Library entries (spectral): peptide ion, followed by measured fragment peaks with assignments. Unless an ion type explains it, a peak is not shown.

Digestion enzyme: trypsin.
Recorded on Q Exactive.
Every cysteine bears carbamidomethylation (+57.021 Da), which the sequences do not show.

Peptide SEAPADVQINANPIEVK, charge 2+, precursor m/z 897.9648
754.911,"100.0" = y14^2 13C
754.410,"94.5" = y14^2
1125.627,"76.5" = y10
284.124,"74.1" = internal PAD
884.491,"68.6" = y8
585.357,"66.7" = y5
997.574,"61.9" = y9
217.082,"49.4" = b2
789.937,"41.3" = y15^2
511.251,"39.3" = internal PADVQ
1507.798,"35.5" = y14
1339.715,"28.3" = y12
770.440,"26.3" = y7
1225.696,"26.0" = y11 13C
1224.699,"26.0" = y11
288.120,"25.7" = b3
383.194,"25.4" = internal PADV
699.402,"25.1" = y6
670.307,"24.4" = b7
246.181,"22.3" = y2
1108.600,"20.4" = y10-NH3
355.161,"19.4" = internal APAD
798.362,"18.4" = b8
147.113,"18.1" = y1
Est. probability: 0.99

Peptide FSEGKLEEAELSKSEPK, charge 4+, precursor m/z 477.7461
244.166,"100.0" = y2
587.636,"89.5" = y16^3
675.368,"55.0" = y6
207.113,"47.7" = a2
788.452,"30.8" = y7
772.912,"30.5" = y14^2
680.354,"27.7" = y12^2
515.611,"23.6" = y14^3
460.241,"23.4" = y4
559.292,"21.4" = y10^2
558.625,"18.1" = y15^3
235.107,"17.2" = b2
394.730,"14.5" = y7^2
623.812,"14.3" = y11^2
917.493,"14.3" = y8
226.155,"13.7" = y2-H2O
Est. probability: 0.99